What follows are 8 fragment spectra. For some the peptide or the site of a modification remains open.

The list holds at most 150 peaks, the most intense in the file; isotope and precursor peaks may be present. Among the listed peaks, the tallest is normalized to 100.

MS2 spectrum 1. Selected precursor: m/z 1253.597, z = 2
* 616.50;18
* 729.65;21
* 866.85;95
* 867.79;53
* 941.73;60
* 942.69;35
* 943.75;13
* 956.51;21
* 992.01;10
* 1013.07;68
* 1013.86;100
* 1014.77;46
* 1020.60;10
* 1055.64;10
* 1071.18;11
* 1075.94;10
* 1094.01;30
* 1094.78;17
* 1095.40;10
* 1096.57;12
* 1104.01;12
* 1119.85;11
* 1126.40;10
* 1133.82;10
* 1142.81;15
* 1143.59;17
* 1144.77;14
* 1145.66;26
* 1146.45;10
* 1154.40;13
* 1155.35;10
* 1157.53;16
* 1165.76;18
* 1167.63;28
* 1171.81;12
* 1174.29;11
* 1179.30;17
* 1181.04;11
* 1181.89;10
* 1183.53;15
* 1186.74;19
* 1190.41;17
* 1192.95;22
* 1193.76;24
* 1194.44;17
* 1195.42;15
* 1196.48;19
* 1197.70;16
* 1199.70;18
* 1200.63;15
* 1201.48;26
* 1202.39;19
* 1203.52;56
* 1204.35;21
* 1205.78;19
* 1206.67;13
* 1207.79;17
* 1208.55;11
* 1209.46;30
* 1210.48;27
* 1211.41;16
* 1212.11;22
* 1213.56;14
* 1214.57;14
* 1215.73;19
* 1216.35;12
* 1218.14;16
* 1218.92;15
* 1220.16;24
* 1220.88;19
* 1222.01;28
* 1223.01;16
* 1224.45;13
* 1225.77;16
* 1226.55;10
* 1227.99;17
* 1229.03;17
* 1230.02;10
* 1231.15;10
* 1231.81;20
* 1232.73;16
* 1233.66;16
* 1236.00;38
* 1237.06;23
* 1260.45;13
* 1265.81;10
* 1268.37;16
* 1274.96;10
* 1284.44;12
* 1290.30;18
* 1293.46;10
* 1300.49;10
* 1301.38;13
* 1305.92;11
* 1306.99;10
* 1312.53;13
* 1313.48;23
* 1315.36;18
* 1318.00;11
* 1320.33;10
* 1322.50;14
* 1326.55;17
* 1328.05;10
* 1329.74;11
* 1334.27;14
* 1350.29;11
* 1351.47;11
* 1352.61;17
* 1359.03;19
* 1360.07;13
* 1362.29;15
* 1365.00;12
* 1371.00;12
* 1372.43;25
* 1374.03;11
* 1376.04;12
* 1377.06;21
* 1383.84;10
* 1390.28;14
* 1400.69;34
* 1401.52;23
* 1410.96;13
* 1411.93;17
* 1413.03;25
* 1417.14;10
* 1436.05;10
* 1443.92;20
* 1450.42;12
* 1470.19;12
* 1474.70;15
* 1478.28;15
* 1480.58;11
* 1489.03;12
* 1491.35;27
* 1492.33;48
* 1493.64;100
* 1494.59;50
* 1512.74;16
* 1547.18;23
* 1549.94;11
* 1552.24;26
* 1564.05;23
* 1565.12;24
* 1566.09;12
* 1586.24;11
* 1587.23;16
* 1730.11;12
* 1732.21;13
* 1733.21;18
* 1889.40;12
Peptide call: no peptide assigned

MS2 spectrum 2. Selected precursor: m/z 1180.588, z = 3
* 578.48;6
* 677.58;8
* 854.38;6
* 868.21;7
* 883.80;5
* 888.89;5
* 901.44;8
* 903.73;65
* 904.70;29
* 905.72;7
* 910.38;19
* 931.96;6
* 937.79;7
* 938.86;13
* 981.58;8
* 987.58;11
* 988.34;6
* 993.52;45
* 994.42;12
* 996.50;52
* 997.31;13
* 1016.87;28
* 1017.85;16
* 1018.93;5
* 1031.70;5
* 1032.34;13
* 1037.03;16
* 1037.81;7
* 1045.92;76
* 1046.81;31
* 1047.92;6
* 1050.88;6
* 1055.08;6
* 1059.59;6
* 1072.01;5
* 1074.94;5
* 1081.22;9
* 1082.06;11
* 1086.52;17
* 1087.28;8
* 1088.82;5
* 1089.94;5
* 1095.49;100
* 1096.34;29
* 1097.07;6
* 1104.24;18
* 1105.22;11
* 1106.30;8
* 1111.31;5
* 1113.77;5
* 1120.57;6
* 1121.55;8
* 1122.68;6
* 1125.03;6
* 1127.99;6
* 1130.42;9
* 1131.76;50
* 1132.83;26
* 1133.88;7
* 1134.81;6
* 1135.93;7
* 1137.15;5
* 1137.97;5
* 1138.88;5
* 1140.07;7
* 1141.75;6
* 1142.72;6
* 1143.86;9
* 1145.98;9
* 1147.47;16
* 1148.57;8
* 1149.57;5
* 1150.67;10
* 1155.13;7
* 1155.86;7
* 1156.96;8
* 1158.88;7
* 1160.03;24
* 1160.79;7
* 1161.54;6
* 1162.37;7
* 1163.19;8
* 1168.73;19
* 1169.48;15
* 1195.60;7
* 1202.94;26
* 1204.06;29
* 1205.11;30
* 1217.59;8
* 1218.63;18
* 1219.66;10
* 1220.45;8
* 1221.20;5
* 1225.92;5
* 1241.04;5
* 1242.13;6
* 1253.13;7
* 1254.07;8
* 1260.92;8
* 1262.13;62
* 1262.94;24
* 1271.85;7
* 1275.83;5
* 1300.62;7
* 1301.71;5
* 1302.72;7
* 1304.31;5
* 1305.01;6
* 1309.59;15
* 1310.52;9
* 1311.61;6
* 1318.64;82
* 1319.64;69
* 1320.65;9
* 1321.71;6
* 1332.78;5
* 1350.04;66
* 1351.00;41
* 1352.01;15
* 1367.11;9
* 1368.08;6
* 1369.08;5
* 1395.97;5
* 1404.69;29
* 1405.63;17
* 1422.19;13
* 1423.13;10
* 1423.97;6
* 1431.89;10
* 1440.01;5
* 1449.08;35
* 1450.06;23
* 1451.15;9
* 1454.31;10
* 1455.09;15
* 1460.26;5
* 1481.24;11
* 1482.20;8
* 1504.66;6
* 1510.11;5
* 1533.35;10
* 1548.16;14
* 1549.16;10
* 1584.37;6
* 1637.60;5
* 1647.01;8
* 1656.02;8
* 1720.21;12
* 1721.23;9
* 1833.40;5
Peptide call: VESGTGTVGISDHAQ[+0.9840]HELGDVVFADLPEVGSSVTK isolated at M+1 (0.90)
Formula: C152H240N40O57
Ions assigned: 578.48 (y_6), 677.58 (y_7), 903.73 (y_9), 904.70 (y_9+i), 996.50 (b_20(2+)), 1016.87 (y_10), 1017.85 (y_10+i), 1045.92 (b_21(2+)), 1095.49 (b_22(2+)), 1131.76 (y_11), 1132.83 (y_11+i), 1169.48 (b_23(2+)), 1202.94 (y_12), 1262.13 (b_25(2+)), 1318.64 (b_26(2+)), 1350.04 (y_13), 1351.00 (y_13+i), 1431.89 (b_28(2+) or y_14-NH3), 1449.08 (y_14), 1450.06 (y_14+i), 1510.11 (b_30(2+)), 1548.16 (y_15), 1549.16 (y_15+i), 1656.02 (y_33(2+)), 1720.21 (y_17), 1721.23 (y_17+i)

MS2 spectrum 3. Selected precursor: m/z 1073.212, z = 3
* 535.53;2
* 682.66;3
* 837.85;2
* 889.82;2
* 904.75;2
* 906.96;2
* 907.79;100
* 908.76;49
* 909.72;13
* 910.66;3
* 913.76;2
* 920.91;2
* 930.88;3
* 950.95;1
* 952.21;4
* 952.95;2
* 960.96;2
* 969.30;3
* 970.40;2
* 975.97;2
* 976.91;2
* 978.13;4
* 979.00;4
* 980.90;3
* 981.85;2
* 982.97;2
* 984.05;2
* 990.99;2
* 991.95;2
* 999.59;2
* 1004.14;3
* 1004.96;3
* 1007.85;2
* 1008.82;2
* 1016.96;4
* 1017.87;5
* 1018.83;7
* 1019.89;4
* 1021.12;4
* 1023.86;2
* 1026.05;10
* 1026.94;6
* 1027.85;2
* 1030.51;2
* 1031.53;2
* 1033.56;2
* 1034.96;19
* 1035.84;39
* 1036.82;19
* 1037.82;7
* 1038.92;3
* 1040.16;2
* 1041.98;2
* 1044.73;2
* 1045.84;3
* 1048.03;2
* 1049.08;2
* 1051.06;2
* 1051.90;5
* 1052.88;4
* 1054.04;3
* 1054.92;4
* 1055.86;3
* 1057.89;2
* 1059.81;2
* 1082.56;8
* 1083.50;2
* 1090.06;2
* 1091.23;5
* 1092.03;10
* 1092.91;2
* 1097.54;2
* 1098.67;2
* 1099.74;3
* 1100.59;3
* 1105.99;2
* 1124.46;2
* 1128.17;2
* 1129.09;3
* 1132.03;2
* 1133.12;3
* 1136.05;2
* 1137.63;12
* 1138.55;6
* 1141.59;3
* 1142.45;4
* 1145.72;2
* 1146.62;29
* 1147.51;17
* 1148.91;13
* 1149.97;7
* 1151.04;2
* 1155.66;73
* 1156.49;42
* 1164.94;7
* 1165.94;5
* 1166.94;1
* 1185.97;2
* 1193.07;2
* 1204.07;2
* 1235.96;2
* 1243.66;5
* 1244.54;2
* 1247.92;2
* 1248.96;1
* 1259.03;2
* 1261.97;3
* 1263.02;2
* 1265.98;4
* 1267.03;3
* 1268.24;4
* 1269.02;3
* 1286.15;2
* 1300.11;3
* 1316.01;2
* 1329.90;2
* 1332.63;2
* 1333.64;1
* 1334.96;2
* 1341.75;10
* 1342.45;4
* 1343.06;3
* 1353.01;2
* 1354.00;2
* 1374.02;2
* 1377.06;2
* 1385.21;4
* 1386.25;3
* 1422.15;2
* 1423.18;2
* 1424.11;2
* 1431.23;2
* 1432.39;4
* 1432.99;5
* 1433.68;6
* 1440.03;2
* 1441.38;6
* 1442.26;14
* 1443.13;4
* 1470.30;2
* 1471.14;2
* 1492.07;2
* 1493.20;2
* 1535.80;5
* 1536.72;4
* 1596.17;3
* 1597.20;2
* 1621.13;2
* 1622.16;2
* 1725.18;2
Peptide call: TLLESHLGEALTSSGVEDDLLQ[+0.9840]PQFSIGMK isolated at M+1 (0.75); else TLLESHLGEALTSSGVEDDLLQPQFSIGMK isolated at M+2 (0.10); else another sequence or form (0.15)
Ions assigned (best match): 535.53 (y_5), 682.66 (y_6), 907.79 (y_8), 908.76 (y_8+i), 980.90 (b_9), 981.85 (b_9+i), 1034.96 (b_20(2+)), 1051.90 (b_10), 1052.88 (b_10+i), 1146.62 (b_22-H2O(2+) or b_11-H2O), 1155.66 (b_22(2+)), 1164.94 (b_11), 1165.94 (b_11+i), 1247.92 (b_12-H2O), 1248.96 (b_12-H2O+i), 1265.98 (b_12), 1267.03 (b_12+i), 1341.75 (b_25(2+)), 1596.17 (b_16), 1597.20 (b_16+i)

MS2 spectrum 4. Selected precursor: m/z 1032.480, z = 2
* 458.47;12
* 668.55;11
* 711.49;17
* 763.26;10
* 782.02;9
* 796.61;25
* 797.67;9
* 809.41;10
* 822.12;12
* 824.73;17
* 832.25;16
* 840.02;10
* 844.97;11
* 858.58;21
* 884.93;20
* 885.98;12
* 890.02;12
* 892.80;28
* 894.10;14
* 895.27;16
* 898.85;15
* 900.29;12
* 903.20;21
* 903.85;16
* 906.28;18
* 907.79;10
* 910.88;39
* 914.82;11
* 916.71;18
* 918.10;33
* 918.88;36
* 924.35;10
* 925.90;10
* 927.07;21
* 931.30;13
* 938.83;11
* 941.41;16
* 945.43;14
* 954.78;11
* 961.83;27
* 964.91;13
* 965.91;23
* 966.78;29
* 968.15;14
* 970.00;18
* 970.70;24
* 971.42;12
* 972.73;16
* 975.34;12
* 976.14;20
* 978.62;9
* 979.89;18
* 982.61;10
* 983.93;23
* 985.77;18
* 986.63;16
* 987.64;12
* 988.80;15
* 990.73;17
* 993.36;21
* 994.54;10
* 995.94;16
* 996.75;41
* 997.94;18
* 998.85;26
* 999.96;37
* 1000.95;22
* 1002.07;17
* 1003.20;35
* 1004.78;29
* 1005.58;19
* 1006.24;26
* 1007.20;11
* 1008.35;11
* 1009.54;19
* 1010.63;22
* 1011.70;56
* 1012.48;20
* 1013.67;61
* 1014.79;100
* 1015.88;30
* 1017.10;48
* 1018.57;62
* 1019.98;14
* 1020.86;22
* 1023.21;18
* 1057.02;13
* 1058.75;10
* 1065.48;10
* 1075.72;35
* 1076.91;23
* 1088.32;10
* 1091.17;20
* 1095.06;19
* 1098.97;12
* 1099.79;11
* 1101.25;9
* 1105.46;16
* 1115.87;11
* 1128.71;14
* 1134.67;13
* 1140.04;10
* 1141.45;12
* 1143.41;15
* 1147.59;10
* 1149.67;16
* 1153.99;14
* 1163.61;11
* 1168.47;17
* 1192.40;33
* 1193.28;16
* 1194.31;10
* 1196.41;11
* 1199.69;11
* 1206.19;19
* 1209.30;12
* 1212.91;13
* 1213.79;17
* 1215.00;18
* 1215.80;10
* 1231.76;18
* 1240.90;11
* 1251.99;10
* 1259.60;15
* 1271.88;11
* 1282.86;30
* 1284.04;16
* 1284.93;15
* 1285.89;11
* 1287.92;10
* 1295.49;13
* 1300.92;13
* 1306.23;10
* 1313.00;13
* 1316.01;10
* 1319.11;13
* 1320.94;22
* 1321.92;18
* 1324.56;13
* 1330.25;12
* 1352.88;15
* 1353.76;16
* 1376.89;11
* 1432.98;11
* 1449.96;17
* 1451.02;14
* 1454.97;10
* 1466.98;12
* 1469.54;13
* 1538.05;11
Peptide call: LEEEIENMGGHLNAYTSR isolated at M+1 (0.65); else another sequence or form (0.35)
Ions assigned: 711.49 (y_6), 824.73 (y_7), 910.88 (y_16(2+)), 961.83 (y_8), 1018.57 (y_9), 1023.21 (prec-H2O(2+)), 1075.72 (y_10), 1076.91 (y_10+i), 1352.88 (b_12), 1353.76 (b_12+i)

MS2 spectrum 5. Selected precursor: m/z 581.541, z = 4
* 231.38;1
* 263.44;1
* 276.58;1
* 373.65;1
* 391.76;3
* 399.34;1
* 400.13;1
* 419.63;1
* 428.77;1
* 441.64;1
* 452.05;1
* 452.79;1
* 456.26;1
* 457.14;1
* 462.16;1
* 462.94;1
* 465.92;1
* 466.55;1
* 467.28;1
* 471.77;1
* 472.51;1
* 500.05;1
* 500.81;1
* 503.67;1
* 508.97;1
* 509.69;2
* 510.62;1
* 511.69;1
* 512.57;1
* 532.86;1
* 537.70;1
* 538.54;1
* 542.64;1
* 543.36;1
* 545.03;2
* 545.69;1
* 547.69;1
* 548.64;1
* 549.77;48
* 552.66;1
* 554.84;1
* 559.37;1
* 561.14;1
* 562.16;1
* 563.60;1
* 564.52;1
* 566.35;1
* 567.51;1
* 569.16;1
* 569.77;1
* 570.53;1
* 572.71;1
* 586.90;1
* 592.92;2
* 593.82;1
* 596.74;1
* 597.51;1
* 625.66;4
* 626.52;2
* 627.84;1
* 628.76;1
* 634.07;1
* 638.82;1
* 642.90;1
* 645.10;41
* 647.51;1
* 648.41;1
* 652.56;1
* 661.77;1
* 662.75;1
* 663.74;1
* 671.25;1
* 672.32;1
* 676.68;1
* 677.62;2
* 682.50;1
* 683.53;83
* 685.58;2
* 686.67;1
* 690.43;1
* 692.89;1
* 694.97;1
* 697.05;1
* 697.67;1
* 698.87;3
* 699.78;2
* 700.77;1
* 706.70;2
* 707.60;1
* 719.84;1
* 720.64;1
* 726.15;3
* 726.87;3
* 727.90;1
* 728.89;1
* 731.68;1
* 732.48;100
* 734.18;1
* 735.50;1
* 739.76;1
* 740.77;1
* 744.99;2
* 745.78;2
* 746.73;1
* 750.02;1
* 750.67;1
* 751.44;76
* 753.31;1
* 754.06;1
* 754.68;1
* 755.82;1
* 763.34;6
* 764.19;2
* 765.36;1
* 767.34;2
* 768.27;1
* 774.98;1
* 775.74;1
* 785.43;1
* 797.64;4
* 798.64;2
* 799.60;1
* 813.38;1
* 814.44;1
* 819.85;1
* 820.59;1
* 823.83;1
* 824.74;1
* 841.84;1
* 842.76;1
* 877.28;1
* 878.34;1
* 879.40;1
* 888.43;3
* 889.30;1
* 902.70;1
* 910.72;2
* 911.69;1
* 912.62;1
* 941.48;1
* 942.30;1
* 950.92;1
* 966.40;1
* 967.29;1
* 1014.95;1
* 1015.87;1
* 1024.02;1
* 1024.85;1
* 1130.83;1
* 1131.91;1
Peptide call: AGFDGVELHGAHGYLIDQFFK isolated at M+2 (0.45); else AGFDGVELHGAHGYLIDQ[+0.9840]FFK isolated at M+1 (0.05); else another sequence or form (0.50)
Ions assigned (best match): 549.77 (y_14(3+)), 706.70 (b_14(2+)), 763.34 (b_15(2+)), 767.34 (y_13(2+)), 797.64 (y_6), 798.64 (y_6+i), 888.43 (y_15(2+))

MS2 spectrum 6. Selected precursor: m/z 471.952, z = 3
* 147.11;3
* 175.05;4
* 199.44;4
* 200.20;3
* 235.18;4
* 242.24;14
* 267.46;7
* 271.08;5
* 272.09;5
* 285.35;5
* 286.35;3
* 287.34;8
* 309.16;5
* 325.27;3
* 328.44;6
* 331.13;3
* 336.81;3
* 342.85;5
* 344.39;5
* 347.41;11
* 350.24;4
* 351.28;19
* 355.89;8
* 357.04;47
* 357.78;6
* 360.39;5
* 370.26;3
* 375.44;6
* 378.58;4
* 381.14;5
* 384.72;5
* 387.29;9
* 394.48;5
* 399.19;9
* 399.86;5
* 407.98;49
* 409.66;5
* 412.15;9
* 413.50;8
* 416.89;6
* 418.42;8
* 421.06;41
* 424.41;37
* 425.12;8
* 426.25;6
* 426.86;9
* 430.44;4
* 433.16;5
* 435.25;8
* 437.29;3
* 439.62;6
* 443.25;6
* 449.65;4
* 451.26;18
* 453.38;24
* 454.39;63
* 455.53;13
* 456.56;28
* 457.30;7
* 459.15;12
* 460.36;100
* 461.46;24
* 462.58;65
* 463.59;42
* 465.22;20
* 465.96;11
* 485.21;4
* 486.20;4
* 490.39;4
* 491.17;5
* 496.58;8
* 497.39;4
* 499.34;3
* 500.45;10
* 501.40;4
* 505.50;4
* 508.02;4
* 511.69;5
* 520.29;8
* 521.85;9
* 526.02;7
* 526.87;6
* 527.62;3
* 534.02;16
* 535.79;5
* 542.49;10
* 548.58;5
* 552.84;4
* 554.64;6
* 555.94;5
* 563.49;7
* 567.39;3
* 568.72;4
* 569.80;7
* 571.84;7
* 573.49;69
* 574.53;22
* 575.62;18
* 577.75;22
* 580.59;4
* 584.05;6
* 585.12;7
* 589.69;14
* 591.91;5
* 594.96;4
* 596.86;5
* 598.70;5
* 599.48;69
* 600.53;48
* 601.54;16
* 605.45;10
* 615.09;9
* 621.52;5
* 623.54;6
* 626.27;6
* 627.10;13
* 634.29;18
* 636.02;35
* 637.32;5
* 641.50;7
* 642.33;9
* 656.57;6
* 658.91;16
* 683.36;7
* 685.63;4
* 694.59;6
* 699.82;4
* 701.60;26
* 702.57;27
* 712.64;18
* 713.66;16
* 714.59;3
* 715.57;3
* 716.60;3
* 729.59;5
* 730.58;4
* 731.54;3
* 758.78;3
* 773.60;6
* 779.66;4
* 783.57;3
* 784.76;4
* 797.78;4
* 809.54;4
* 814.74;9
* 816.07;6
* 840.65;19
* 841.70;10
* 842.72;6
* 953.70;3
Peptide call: KEELVLQLLEAK isolated at M+1 (0.98)
Formula: C64H113N15O20
Ions assigned: 287.34 (y_5(2+)), 347.41 (y_3), 351.28 (y_6(2+)), 357.04 (b_6(2+)), 387.29 (b_3), 407.98 (y_7(2+)), 421.06 (b_7(2+)), 460.36 (y_4), 461.46 (y_4+i), 465.96 (prec-H2O(3+)), 500.45 (b_4), 501.40 (b_4+i), 534.02 (b_9(2+)), 573.49 (y_5), 574.53 (y_5+i), 589.69 (b_10-H2O(2+)), 599.48 (b_5), 634.29 (b_11(2+) or y_11-H2O(2+)), 701.60 (y_6), 712.64 (b_6), 814.74 (y_7), 840.65 (b_7), 841.70 (b_7+i), 953.70 (b_8)

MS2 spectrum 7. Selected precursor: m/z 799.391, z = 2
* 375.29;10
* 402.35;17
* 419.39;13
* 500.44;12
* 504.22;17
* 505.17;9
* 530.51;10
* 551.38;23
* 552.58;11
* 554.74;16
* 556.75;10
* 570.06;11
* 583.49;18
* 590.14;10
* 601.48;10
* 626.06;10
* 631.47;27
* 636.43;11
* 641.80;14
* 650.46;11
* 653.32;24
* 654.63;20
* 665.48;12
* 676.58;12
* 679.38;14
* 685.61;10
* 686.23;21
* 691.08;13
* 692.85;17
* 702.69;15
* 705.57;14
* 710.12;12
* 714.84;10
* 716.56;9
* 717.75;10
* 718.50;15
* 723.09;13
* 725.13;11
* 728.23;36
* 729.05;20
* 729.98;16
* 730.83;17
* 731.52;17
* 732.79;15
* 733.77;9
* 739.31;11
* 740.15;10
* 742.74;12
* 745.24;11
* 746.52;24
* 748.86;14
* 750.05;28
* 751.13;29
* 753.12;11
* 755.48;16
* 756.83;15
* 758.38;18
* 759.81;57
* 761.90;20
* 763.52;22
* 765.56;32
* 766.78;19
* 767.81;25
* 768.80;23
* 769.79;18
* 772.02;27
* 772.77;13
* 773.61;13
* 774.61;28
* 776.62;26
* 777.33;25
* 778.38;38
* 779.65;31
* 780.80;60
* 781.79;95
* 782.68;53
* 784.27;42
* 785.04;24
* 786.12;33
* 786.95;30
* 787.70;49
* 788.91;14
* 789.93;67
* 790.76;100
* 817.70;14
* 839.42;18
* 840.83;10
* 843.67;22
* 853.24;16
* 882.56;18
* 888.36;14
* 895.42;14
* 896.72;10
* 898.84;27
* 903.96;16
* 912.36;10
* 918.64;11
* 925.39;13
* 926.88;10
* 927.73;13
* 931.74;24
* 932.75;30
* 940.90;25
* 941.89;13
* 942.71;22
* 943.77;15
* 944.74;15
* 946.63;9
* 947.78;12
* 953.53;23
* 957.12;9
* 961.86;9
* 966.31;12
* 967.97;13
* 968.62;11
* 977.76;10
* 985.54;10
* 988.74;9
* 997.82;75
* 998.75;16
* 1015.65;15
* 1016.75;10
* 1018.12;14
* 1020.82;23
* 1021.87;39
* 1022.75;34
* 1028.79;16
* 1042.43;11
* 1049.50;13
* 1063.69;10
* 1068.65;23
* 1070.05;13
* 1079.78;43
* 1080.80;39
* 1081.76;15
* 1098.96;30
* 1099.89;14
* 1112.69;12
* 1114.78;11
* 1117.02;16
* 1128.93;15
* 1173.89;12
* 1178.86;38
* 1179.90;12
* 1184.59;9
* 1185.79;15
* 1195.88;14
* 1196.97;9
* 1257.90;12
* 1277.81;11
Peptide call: YGVVVM[+15.9949]DDATGAVQR isolated at M+1 (0.95)
Formula: C67H109N19O24S
Ions assigned: 402.35 (y_3), 419.39 (b_4), 500.44 (b_5-H2O), 530.51 (y_5), 631.47 (y_6), 665.48 (b_6), 702.69 (y_7), 780.80 (b_7), 789.93 (prec-H2O(2+)), 817.70 (y_8), 932.75 (y_9), 1079.78 (y_10), 1178.86 (y_11), 1179.90 (y_11+i), 1195.88 (b_12), 1196.97 (b_12+i), 1277.81 (y_12)

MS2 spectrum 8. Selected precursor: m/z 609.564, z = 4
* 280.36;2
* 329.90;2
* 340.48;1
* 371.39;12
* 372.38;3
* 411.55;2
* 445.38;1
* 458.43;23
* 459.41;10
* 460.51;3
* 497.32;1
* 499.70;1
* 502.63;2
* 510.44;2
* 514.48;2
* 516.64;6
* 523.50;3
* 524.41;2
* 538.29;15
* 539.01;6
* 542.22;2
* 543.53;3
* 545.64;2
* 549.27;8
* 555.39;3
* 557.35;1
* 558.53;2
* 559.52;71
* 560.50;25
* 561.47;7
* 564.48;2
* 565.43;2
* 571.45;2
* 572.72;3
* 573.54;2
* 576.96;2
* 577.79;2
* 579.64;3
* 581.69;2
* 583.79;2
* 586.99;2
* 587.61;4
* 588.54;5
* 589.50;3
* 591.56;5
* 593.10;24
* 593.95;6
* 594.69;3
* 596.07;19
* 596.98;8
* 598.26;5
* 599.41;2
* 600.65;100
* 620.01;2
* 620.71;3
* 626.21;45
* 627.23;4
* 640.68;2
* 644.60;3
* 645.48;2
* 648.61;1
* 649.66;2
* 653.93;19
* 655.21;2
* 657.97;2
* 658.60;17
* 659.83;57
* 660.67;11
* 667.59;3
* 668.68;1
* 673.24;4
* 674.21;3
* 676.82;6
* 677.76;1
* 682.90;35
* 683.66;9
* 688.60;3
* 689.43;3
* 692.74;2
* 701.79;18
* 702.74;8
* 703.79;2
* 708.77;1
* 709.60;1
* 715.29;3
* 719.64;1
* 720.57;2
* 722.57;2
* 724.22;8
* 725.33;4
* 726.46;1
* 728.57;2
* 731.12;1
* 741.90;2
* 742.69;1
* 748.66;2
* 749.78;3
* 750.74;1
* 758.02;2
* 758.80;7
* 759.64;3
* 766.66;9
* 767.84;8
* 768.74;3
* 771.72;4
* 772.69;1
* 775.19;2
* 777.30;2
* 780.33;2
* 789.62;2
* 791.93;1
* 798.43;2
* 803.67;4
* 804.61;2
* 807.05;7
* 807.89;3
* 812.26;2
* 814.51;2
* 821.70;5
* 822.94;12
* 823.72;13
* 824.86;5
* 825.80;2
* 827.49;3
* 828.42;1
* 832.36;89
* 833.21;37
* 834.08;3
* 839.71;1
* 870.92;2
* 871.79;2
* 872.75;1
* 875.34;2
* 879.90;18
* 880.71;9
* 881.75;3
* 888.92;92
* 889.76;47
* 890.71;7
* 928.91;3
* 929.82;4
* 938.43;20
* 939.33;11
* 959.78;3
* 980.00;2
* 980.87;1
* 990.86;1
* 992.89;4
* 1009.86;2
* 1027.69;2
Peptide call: EIKDLYDHGFDISELVTSPVR isolated at M+2 (0.95)
Formula: C109H169N27O36
Ions assigned: 371.39 (y_3 or b_3), 458.43 (y_4), 559.52 (y_5), 560.50 (y_5+i), 593.10 (b_15(3+)), 658.60 (y_6 or b_11-H2O(2+)), 822.94 (b_14-H2O(2+)), 832.36 (b_14(2+)), 888.92 (b_15(2+)), 938.43 (b_16(2+))

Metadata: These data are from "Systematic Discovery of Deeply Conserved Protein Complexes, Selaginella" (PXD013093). The sample was taken from Selaginella moellendorffii. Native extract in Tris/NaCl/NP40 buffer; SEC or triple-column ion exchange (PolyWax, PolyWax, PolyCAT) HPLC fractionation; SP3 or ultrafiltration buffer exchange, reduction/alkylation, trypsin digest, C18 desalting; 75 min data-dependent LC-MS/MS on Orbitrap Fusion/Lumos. Proteolysis: trypsin. These spectra were measured on Orbitrap Fusion Lumos. The fragment scans are low resolution (about ±0.5 m/z).